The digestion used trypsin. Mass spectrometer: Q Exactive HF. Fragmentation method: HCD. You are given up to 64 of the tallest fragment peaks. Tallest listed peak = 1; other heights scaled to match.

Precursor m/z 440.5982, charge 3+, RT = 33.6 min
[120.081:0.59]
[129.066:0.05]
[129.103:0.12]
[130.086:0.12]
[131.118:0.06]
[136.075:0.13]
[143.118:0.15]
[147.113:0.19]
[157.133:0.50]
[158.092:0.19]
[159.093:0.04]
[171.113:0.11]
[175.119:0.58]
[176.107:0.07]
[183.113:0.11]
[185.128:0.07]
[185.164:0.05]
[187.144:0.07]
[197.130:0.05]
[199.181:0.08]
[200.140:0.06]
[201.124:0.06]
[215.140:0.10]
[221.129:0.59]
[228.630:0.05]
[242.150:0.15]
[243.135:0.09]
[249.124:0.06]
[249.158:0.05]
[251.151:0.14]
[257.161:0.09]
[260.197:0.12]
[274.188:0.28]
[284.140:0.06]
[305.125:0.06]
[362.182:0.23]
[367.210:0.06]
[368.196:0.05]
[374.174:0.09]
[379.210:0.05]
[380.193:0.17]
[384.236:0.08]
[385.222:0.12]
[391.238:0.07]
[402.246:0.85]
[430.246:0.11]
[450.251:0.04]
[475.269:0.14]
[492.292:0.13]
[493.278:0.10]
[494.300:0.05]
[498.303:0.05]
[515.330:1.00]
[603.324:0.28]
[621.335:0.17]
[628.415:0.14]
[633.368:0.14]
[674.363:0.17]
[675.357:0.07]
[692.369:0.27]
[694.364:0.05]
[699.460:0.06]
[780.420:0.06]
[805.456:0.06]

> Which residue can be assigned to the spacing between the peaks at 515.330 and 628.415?
It works out to 113.085, which fits leucine or isoleucine (L/I) (residue mass 113.084).

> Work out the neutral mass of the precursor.
Evaluating 3 × (m/z − 1.00728) gives 1318.773 Da.

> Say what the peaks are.
175.119 y1
274.188 y2
402.246 y3
515.330 y4
628.415 y5
243.135 b2
380.193 b3
493.278 b4
621.335 b5
692.369 b6
805.456 b7
158.092 y1-NH3
257.161 y2-NH3
384.236 y3-H2O
385.222 y3-NH3
498.303 y4-NH3
362.182 b3-H2O
475.269 b4-H2O
603.324 b5-H2O
674.363 b6-H2O
215.140 a2
157.133 internal AL-CO
185.128 internal AL
242.150 internal LQ
251.151 internal LH
379.210 internal HLQ
492.292 internal LHLQ

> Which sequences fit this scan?
ELHLQALIQVR 0.99

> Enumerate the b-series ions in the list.
b2, b3, b4, b5, b6 and b7.

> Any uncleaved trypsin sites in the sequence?
Missed sites: 0.

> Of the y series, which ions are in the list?
y1, y2, y3, y4 and y5.